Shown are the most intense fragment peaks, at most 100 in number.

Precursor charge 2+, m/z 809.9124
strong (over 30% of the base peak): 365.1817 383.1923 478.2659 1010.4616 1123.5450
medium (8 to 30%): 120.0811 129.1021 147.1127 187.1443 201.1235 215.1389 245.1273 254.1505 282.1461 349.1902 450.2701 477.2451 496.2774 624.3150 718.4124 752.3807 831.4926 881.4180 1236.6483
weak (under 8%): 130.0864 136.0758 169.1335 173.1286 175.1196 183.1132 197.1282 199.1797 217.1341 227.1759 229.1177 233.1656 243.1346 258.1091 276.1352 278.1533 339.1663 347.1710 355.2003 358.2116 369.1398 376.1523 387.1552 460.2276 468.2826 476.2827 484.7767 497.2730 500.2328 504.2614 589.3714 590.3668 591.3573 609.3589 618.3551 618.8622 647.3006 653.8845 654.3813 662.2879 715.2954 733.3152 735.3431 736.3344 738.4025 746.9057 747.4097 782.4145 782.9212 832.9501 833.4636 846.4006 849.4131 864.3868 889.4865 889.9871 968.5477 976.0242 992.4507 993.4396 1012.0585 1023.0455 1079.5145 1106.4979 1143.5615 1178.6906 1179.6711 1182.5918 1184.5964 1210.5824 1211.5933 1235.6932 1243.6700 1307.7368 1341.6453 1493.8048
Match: (pyro)-QAVTIIEEQFQAMK
Estimated probability: 99%
Mods: cyclisation to pyroglutamate on the N-terminus
Error: +1.9 ppm
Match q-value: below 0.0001
Protein match: Metalloprotease (BATR1942_06230, A0ABM5LWT2)
Taxon: Bacillus atrophaeus
Measured neutral mass: 1617.810 Da
Order taken from the database: Q1-V3
Peak annotations:
- y1, 147.1127
- y2, 278.1533
- y3, 349.1902
- y4, 477.2451
- y5, 624.3150
- y6, 752.3807
- y7, 881.4180
- y8, 1010.4616
- y9, 1123.5450
- b3, 282.1461
- b4, 383.1923
- b5, 496.2774
- b6, 609.3589
- b7, 738.4025
- y1-H2O, 129.1021
- y1-NH3, 130.0864
- y4-NH3, 460.2276
- y6-NH3, 735.3431
- y7-NH3, 864.3868
- y8-H2O, 992.4507
- y8-NH3, 993.4396
- b4-H2O, 365.1817
- b5-H2O, 478.2659
- a3, 254.1505
- a4, 355.2003
- a5, 468.2826
- internal VT-CO, 173.1286
- internal VT-H2O, 183.1132
- internal TI-CO, 187.1443
- internal TI-H2O, 197.1282
- internal II-CO, 199.1797
- internal VT, 201.1235
- internal TI, 215.1389
- internal II, 227.1759
- internal IE, 243.1346
- internal EQ, 258.1091
- internal QF, 276.1352
- internal FQA, 347.1710
- internal IEEQ, 500.2328
- Imm-F, 120.0811

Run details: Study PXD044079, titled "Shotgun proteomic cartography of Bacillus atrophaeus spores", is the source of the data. Derived from Bacillus atrophaeus ATCC 9372. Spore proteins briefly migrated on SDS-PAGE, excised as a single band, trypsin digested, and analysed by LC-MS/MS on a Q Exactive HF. The sample: strain: ATCC 9372; material: spores; extract: SDS-PAGE single band, trypsin digest. Proteins were proteolysed with trypsin. The mass spectrometer used for acquisition was Q Exactive HF.